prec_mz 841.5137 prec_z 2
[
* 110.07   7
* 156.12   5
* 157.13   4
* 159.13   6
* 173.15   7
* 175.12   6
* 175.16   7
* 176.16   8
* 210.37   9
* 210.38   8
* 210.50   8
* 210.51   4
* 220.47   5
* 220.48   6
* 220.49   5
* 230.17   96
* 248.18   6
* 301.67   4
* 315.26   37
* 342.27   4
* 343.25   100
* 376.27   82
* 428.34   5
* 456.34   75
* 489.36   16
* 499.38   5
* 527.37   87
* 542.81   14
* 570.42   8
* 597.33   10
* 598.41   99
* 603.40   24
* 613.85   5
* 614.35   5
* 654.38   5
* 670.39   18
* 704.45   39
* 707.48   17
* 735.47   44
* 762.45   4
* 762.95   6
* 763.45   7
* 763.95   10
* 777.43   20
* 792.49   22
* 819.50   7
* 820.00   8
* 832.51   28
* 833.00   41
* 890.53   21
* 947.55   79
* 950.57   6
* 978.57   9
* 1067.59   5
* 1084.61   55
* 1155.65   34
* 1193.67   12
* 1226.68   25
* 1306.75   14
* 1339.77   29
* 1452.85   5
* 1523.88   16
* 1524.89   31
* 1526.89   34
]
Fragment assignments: 376.27: y1; 489.36: y2; 603.40: y3; 704.45: y4; 890.53: y5; 947.55: y6; 1084.61: y7; 542.81: y7^2; 1155.65: y8; 1226.68: y9; 613.85: y9^2; 1339.77: y10; 670.39: y10^2; 343.25: b1; 456.34: b2; 527.37: b3; 598.41: b4; 735.47: b5; 792.49: b6; 978.57: b7; 1193.67: b9; 597.33: b9^2; 1306.75: b10; 1067.59: y7-NH3; 315.26: a1; 428.34: a2; 499.38: a3; 570.42: a4; 707.48: a5; 950.57: a7; 832.51: precursor-H2O^2; 833.00: precursor-NH3^2; 110.07: imm. H; 230.17: cleaved tag; 614.35: y9^2 iso1
Candidates: {"(tmt)-ILAAHGWTNIK(tmt)": 0.99}
Mods: a TMT 6/10/11-plex tag on the N-terminus and a TMT 6/10/11-plex tag on K11
Theoretical neutral mass: 1681.0081 Da
Precursor error: +2.8 ppm
Share of listed intensity explained: 82%
Bonds covered: 10 of 10
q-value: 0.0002
Order not fixed by the main ion series: none

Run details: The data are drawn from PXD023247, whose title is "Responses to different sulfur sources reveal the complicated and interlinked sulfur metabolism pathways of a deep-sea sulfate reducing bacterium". The sample was obtained from Oceanidesulfovibrio marinus. Sample details: run type: fraction series; strain: CS1; material: cells. Protein cleavage by trypsin. Instrument: Q Exactive Plus; fragmentation: HCD.